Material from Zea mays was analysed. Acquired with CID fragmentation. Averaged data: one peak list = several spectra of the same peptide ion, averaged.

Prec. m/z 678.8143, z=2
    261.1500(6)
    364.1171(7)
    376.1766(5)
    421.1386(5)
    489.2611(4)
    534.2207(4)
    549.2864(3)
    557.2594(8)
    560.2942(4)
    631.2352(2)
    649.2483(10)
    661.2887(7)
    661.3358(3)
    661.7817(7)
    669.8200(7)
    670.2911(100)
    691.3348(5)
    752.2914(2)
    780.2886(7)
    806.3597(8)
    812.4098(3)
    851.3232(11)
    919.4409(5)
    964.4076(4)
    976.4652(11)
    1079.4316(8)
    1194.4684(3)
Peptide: QDHGLDMALDNK
Certainty: 99%
Other contenders: -
Calculated monoisotopic mass: 1355.6140 Da | Explained intensity: 85%
Peak labels: 261.1500 (y2), 376.1766 (y3), 489.2611 (y4), 560.2942 (y5), 691.3348 (y6), 806.3597 (y7), 919.4409 (y8), 976.4652 (y9), 557.2594 (y10(2+)), 364.1171 (b3-NH3), 421.1386 (b4-NH3), 534.2207 (b5-NH3), 649.2483 (b6-NH3), 780.2886 (b7-NH3), 851.3232 (b8-NH3), 964.4076 (b9-NH3), 1079.4316 (b10-NH3), 670.2911 (p-NH3(2+))